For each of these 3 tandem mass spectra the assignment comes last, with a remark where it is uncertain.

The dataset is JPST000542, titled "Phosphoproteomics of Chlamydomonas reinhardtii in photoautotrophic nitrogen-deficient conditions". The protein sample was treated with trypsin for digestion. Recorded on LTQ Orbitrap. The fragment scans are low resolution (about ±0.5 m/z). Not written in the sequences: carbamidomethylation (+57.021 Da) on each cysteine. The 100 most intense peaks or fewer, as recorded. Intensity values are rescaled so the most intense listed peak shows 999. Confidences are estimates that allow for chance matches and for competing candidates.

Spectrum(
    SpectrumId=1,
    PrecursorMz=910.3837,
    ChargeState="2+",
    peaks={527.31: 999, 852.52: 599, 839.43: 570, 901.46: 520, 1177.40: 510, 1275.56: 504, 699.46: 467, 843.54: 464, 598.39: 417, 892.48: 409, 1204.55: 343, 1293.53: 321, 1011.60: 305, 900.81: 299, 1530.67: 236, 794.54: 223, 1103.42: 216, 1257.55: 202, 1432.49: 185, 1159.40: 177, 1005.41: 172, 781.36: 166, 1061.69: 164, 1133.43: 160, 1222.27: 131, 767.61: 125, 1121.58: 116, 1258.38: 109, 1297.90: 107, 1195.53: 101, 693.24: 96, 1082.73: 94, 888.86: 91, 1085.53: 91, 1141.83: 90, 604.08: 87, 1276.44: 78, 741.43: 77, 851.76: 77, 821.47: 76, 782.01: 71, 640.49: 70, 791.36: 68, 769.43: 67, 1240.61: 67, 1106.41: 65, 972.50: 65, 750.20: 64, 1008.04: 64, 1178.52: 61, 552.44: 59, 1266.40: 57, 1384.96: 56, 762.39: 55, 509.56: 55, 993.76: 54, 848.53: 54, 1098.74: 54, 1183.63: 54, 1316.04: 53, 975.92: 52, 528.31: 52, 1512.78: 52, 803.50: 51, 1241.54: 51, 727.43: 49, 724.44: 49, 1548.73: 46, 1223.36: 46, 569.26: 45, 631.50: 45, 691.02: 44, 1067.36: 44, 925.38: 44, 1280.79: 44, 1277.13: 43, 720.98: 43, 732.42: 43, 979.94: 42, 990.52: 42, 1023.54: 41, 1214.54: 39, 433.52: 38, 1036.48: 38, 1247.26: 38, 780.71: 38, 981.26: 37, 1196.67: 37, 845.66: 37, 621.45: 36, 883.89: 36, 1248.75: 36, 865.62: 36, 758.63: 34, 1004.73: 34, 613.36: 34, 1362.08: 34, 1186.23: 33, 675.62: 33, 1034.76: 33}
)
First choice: T[Phospho]SS[Phospho]SGGTAGAALTAPSAPR, 20%; or TS[Phospho]S[Phospho]SGGTAGAALTAPSAPR, 20%; or T[Phospho]S[Phospho]SSGGTAGAALTAPSAPR, 15%; or TS[Phospho]SS[Phospho]GGTAGAALTAPSAPR, 15%
Positional isomers that this scan does not fully resolve.
What each peak is for the leading candidate: 527.31 y5, 528.31 y5 isotope, 598.39 y6, 693.24 y16^2, 699.46 y7, 727.43 y17-H3PO4^2, 767.61 y17-H2O^2, 781.36 a8, 794.54 y8-H2O, 839.43 b10-H3PO4, 865.62 y9-H2O, 901.46 prec-H2O^2, 1011.60 y11, 1023.54 b12-H3PO4, 1082.73 y12, 1103.42 b12-H2O, 1121.58 b12, 1183.63 y13, 1195.53 b14-H3PO4, 1196.67 b14-H3PO4 isotope, 1204.55 b13-H2O, 1240.61 y14, 1241.54 y14 isotope, 1275.56 b14-H2O, 1276.44 b14-H2O isotope, 1280.79 y15-NH3, 1293.53 b14, 1297.90 y15, 1530.67 b17-H2O, 1548.73 b17

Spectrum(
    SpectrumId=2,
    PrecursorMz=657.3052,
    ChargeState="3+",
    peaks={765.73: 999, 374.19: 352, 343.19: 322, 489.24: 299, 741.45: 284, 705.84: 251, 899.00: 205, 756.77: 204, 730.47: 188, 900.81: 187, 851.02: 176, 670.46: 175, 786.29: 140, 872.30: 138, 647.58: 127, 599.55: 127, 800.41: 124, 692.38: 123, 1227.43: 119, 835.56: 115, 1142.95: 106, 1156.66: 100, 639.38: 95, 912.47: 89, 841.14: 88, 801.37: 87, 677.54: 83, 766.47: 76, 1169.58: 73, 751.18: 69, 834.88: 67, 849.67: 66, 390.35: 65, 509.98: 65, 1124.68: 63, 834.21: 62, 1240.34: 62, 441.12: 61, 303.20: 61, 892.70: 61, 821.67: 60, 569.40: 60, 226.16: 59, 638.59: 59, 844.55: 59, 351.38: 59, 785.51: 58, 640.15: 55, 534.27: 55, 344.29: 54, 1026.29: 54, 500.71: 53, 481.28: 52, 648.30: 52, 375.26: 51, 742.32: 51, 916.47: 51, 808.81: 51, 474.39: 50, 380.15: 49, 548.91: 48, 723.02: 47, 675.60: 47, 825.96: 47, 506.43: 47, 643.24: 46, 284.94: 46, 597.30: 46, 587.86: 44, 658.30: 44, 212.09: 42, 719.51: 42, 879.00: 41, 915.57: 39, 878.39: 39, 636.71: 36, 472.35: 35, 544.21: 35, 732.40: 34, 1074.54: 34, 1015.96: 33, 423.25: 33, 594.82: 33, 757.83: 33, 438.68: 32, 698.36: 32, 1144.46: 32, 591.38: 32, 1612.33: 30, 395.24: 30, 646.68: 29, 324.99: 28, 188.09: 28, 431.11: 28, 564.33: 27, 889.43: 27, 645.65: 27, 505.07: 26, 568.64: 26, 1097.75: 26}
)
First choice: SS[Phospho]SVPFADALNAVAADAQR, 60%; or S[Phospho]SSVPFADALNAVAADAQR, 20%; or SSS[Phospho]VPFADALNAVAADAQR, 15%
Positional isomers that this scan does not fully resolve.
What each peak is for the leading candidate: 303.20 y2, 343.19 b4-H3PO4, 374.19 y3, 375.26 y3 isotope, 441.12 b4, 489.24 y4, 670.46 b13^2, 692.38 b15-H3PO4^2, 705.84 b14^2, 730.47 y7, 741.45 b15^2, 765.73 y15^2, 785.51 b17-H3PO4^2, 844.55 b9-H3PO4, 915.57 y9, 1169.58 b11

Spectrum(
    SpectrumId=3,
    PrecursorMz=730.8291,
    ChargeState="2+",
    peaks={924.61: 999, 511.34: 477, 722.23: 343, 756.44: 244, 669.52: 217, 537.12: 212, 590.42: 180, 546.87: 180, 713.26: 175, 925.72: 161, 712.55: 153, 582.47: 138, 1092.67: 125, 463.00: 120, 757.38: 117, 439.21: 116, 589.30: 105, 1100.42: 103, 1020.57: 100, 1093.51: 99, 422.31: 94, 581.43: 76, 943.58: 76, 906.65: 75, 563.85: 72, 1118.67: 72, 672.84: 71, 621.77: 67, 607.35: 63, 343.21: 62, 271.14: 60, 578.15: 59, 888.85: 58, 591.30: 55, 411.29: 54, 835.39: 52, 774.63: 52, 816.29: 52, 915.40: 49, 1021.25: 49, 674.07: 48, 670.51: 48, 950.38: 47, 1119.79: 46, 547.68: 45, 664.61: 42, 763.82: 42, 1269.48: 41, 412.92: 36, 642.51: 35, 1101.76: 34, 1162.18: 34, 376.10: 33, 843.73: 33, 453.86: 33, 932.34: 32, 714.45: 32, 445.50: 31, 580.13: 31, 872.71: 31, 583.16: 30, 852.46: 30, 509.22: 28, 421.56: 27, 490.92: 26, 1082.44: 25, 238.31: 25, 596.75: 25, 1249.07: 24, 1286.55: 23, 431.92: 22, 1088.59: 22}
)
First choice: SNS[Phospho]PAPASSAPAPAR, 65%; or S[Phospho]NSPAPASSAPAPAR, 35%
Positional isomers that this scan does not fully resolve.
What each peak is for the leading candidate: 271.14 b3-H3PO4, 343.21 y3, 439.21 b5-H3PO4, 463.00 y10^2, 509.22 a5, 511.34 y5, 537.12 b5, 546.87 y12^2, 581.43 y13-H3PO4^2, 582.47 y6, 607.35 b7-H3PO4, 669.52 y7, 670.51 y7 isotope, 722.23 prec-H2O^2, 756.44 y8, 757.38 y8 isotope, 852.46 b10-H3PO4, 906.65 y10-H2O, 924.61 y10, 925.72 y10 isotope, 932.34 b10-H2O, 950.38 b10, 1020.57 b12-H3PO4, 1092.67 y12, 1093.51 y12 isotope, 1100.42 b12-H2O, 1118.67 b12, 1119.79 b12 isotope, 1286.55 b14